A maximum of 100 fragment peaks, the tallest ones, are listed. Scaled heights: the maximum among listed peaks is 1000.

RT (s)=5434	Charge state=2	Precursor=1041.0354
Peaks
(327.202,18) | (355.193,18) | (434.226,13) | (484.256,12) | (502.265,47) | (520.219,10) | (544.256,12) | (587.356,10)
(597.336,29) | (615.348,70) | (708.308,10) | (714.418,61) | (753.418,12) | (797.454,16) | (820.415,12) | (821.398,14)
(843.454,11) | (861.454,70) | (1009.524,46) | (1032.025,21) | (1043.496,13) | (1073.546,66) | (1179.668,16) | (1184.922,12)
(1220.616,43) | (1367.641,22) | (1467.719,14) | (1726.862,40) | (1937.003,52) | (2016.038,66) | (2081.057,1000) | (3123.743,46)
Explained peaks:
mz,ion
327.20,a4
355.19,b4
434.23,y4
484.26,b5-H2O
502.27,b5
587.36,a6
597.34,b6-H2O
615.35,b6
714.42,b7
797.45,b8-CH4SO
861.45,b8
1032.03,precursor-H2O^2+
1073.55,y11
1220.62,y12
1367.64,y13
1726.86,y16
1937.00,y18
2081.06,precursor
ID: SGPLFIVM(+15.99)FPGVIESGSEAK
Confidence: 0.90
Elemental formula: C95H149N21O29S
Precursor error: +0.6 ppm
Share of listed intensity explained: 84%
Cleavages seen: 8 of 19
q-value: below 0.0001
Precursor neutral mass: 2080.056 Da
Residues whose order the peaks leave open: S1-G2, P3-L4, P10-G16, S17-K20

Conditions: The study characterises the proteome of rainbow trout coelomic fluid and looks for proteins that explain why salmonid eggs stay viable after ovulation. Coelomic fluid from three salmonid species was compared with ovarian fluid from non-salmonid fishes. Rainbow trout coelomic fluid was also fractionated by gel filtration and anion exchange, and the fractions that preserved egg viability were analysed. The digesting enzyme was trypsin. The instrument in this experiment was timsTOF Pro.